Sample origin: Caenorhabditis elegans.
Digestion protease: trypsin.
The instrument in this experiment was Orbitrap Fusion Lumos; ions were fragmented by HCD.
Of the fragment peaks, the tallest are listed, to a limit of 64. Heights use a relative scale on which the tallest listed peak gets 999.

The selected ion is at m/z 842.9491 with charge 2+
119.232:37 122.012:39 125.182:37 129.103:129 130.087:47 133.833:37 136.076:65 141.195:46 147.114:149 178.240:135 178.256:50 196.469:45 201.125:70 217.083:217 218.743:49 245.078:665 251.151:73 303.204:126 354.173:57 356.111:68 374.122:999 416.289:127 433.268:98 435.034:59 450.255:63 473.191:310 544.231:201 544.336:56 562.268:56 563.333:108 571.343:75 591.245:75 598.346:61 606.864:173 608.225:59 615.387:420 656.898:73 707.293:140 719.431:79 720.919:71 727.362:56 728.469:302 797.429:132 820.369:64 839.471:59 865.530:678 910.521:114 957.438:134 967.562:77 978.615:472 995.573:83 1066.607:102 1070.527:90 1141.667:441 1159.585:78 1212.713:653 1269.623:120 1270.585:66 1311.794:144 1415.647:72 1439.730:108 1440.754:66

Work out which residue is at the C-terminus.
Lysine [K].

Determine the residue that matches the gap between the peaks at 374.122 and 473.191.
Delta = 99.069; match: valine (V) (residue mass 99.068).

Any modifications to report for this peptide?
None to report.

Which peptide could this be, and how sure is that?
DEEVAYLHLAQLGVK - firm

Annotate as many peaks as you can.
147.114,y1
303.204,y3
416.289,y4
615.387,y6
728.469,y7
865.530,y8
433.268,y8²⁺
978.615,y9
1141.667,y10
571.343,y10²⁺
1212.713,y11
606.864,y11²⁺
1311.794,y12
720.919,y13²⁺
245.078,b2
374.122,b3
473.191,b4
544.231,b5
707.293,b6
820.369,b7
957.438,b8
1070.527,b9
1269.623,b11
1439.730,b13
129.103,y1-H2O
130.087,y1-NH3
598.346,y11-NH3²⁺
356.111,b3-H2O
217.083,a2
251.151,int(LH)
136.076,Y immonium

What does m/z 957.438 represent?
The ion b8 accounts for m/z 957.438: the first 8 residues (DEEVAYLH), charge 1+.

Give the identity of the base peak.
m/z 374.122 is identified as b3, representing the first 3 residues (DEE), charge 1+.

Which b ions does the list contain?
b2, b3, b4, b5, b6, b7, b8, b9, b11 and b13.

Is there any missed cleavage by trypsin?
None were missed.